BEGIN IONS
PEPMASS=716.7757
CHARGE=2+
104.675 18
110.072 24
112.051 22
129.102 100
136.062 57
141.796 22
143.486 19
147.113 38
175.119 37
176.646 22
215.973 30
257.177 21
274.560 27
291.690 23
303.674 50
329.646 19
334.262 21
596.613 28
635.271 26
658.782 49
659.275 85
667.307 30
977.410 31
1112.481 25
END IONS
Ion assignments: no ion series assigned
Top candidate: no reliable match
Neutral mass: 1431.537 Da

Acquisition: The biological material was derived from Homo sapiens. The sample: material: cultured cells (cell line). Spectra from Q Exactive HF.